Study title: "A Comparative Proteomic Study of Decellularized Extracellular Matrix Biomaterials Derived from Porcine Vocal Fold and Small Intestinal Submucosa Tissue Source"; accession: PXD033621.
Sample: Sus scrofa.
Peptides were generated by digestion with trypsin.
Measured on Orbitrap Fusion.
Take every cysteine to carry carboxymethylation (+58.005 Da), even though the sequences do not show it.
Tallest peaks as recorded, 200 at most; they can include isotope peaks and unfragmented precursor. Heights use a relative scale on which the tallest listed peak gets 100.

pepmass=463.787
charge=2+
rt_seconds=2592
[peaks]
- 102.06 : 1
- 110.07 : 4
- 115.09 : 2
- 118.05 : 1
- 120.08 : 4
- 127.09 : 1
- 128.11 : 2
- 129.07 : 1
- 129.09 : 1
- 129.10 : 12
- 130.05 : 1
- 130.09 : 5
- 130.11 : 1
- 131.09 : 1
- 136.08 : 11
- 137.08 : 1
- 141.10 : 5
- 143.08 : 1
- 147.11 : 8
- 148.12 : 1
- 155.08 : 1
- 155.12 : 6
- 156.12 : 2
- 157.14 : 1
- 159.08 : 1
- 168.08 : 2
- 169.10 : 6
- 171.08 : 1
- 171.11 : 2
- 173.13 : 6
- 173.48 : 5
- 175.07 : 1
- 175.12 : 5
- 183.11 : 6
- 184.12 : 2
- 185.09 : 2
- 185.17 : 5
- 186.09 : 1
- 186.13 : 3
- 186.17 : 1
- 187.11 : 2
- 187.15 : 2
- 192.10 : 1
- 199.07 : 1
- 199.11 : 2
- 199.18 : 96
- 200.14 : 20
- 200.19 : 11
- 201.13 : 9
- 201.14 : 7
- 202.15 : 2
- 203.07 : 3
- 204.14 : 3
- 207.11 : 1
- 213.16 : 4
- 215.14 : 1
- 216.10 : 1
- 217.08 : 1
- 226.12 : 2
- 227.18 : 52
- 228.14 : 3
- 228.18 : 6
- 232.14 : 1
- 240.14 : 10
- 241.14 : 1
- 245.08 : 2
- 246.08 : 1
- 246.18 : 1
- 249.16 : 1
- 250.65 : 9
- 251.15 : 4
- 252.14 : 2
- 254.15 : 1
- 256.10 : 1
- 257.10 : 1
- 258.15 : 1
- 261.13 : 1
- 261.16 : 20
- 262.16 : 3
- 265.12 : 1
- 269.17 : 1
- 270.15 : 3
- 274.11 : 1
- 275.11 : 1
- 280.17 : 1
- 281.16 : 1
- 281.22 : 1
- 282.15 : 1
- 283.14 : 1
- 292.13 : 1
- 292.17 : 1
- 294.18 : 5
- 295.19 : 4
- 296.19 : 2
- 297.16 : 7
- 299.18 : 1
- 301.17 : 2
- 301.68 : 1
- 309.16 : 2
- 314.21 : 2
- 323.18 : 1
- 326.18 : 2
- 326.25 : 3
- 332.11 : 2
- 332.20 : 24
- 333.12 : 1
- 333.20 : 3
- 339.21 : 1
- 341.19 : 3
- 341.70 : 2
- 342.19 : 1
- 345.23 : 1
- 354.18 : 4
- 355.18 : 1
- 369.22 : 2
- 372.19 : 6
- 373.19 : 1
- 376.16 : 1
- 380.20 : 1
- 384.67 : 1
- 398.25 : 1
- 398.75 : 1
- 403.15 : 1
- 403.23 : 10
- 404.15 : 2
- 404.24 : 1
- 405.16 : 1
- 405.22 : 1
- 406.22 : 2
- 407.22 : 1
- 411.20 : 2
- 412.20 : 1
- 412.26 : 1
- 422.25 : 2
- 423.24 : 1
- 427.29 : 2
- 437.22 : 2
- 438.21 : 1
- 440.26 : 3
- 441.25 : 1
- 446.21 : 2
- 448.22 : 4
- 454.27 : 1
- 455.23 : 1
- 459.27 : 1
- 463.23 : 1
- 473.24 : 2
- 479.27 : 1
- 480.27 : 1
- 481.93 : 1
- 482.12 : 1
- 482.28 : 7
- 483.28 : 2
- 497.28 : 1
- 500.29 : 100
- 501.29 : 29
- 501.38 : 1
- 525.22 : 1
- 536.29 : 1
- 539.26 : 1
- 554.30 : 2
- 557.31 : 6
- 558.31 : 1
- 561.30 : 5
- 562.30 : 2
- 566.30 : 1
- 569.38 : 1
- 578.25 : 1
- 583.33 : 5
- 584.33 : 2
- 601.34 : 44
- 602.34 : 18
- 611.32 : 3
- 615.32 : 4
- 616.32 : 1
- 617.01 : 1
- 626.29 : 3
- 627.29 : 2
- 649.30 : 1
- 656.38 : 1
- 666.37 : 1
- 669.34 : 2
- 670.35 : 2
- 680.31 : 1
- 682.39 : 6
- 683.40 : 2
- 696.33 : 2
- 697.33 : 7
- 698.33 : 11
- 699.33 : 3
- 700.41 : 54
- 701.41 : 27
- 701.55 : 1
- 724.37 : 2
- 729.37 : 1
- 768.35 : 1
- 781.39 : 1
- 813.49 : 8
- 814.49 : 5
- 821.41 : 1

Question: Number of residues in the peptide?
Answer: Peptide length = 10 residues.

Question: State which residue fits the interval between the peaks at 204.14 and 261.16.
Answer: The gap amounts to 57.02; the matching residue is glycine (G) at residue mass 57.02.

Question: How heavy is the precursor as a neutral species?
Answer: The calculation (m/z − 1.00728) × 2 returns 925.559 Da.

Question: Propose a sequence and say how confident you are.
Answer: LLVTPAAGGK
Match confidence: firm, 99%
Competing matches: nothing close

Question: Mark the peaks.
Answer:
m/z 147.11: y1
m/z 204.14: y2
m/z 261.16: y3
m/z 332.20: y4
m/z 403.23: y5
m/z 500.29: y6
m/z 250.65: y6++
m/z 601.34: y7
m/z 301.17: y7++
m/z 700.41: y8
m/z 813.49: y9
m/z 227.18: b2
m/z 326.25: b3
m/z 427.29: b4
m/z 129.10: y1-H2O
m/z 130.09: y1-NH3
m/z 186.13: y2-H2O
m/z 187.11: y2-NH3
m/z 583.33: y7-H2O
m/z 292.17: y7-H2O++
m/z 682.39: y8-H2O
m/z 341.70: y8-H2O++
m/z 199.18: a2
m/z 115.09: int AA-CO
m/z 129.07: int AG
m/z 141.10: int PA-CO
m/z 143.08: int AA
m/z 169.10: int PA
m/z 171.11: int TP-CO
m/z 173.13: int VT-CO
m/z 183.11: int VT-H2O
m/z 185.17: int LV-CO
m/z 186.09: int AGG
m/z 199.11: int TP
m/z 201.13: int VT
m/z 213.16: int LV
m/z 240.14: int PAA
m/z 252.14: int TPA-H2O
m/z 270.15: int TPA
m/z 297.16: int PAAG
m/z 314.21: int LVT
m/z 341.19: int TPAA
m/z 354.18: int PAAGG
m/z 369.22: int VTPA
m/z 130.11: y1-H2O iso1
m/z 131.09: y1-NH3 iso1
m/z 148.12: y1 iso1
m/z 184.12: int VT-H2O iso1
m/z 186.17: int LV-CO iso1
m/z 200.19: a2 iso1
m/z 228.18: b2 iso1
m/z 241.14: int PAA iso1
m/z 251.15: y6++ iso1
m/z 301.68: y7++ iso1
m/z 333.20: y4 iso1
m/z 342.19: int TPAA iso1
m/z 355.18: int PAAGG iso1
m/z 404.24: y5 iso1
m/z 501.29: y6 iso1
m/z 584.33: y7-H2O iso1
m/z 602.34: y7 iso1
m/z 683.40: y8-H2O iso1
m/z 701.41: y8 iso1
m/z 814.49: y9 iso1

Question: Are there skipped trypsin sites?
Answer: No site was missed.

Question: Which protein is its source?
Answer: Collagen alpha-1(XIV) chain (A0A480LFD9), residues 62 to 71; the same sequence is also encoded elsewhere (other genes: 28).

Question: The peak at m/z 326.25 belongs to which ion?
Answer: mz=326.25; ion=b3; description=the first 3 residues (LLV), charge 1+